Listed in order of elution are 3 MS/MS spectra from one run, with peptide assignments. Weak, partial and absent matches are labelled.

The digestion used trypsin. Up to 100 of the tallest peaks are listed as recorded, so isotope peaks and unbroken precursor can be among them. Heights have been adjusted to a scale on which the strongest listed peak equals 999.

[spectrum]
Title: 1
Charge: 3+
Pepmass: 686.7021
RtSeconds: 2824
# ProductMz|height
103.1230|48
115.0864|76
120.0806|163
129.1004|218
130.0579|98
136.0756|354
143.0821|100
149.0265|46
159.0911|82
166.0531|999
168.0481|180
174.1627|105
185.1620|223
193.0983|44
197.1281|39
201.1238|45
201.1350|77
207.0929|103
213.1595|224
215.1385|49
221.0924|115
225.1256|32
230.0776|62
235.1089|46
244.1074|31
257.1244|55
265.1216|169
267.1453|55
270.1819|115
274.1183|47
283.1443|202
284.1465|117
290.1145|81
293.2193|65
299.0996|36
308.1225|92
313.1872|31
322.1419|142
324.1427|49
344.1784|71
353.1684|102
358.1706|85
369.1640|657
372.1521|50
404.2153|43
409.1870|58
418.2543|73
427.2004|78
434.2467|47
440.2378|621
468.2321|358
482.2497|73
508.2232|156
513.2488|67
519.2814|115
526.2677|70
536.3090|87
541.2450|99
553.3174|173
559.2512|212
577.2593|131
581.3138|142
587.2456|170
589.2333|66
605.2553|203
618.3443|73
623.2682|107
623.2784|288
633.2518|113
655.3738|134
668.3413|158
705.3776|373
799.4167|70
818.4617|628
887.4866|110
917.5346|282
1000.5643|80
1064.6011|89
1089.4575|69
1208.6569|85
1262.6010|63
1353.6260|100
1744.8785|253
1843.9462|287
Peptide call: VLVFQERDPATLPWGAEK as its M+2 isotope
Match confidence: doubtful, 30%
Also possible: n/a
Neutral mass: 2057.084 Da (M+2 peak)
Peak annotations: immonium F at 120.0806, immonium W at 159.0911, b2 at 213.1595, y6++ at 344.1784, y4 at 404.2153, y14++ at 799.4167, y15 at 1744.8785, y16 at 1843.9462

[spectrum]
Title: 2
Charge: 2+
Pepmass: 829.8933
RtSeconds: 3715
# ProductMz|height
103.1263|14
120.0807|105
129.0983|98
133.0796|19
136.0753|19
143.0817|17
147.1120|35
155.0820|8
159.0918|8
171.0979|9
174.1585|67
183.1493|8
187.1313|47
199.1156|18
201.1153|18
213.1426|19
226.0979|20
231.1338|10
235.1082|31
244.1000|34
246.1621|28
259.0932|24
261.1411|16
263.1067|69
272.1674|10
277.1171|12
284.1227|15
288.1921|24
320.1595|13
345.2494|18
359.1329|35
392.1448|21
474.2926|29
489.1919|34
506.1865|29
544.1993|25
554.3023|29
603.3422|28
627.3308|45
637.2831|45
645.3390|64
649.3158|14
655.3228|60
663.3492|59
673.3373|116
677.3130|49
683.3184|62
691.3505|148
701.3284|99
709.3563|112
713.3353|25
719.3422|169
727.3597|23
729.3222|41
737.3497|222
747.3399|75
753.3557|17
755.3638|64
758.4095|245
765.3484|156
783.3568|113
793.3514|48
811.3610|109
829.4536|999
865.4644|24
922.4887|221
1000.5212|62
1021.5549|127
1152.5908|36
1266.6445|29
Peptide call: FDENMVGYVEEVVK as its M+1 isotope
Match confidence: confident, 99%
Also possible: n/a
Mods: none; Neutral mass: 1657.772 Da (M+1 peak)
Peak annotations: immonium F at 120.0807, immonium Y at 136.0753, y1 at 147.1120, a2 at 235.1082, b2 at 263.1067, int(VGY) at 320.1595, y3 at 345.2494, b3 at 392.1448, y4 at 474.2926, b4 at 506.1865, y5 at 603.3422, y13-NH3++ at 747.3399, y7 at 865.4644, y8 at 922.4887, y9 at 1021.5549, y10 at 1152.5908, y11 at 1266.6445

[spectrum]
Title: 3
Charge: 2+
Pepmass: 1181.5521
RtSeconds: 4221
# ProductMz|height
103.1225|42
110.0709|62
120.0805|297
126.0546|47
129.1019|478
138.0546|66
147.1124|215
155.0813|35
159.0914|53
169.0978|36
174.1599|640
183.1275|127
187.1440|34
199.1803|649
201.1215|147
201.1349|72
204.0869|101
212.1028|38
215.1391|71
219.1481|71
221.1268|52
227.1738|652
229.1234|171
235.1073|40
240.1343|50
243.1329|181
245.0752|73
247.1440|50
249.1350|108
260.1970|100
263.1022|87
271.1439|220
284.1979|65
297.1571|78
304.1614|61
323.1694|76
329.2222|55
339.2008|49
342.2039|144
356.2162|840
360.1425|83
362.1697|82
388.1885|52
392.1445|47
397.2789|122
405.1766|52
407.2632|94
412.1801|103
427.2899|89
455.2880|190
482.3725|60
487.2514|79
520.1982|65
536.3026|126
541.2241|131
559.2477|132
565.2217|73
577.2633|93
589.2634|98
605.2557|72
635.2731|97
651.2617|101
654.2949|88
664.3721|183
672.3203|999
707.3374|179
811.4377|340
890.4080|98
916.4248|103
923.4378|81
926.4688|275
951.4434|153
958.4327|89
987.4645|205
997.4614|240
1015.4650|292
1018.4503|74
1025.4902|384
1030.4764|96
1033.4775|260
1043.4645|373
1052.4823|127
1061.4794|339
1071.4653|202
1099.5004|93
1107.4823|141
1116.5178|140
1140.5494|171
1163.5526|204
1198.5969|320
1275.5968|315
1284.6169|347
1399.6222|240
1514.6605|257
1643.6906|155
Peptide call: IIEVFDEDDSGDVDFQEFIK as its M+2 isotope
Match confidence: confident, 99%
Also possible: n/a
Mods: none; Neutral mass: 2361.090 Da (M+2 peak)
Peak annotations: immonium F at 120.0805, y1-H2O at 129.1019, y1 at 147.1124, a2 at 199.1803, b2 at 227.1738, y2 at 260.1970, int(IEV) at 342.2039, b3 at 356.2162, int(VFD) at 362.1697, int(FDE) at 392.1445, int(FQE) at 405.1766, y3 at 407.2632, a4 at 427.2899, b4 at 455.2880, y4 at 536.3026, y5 at 664.3721, y6 at 811.4377, y7 at 926.4688, y9 at 1140.5494, y11 at 1284.6169, y12 at 1399.6222, y13 at 1514.6605, y14 at 1643.6906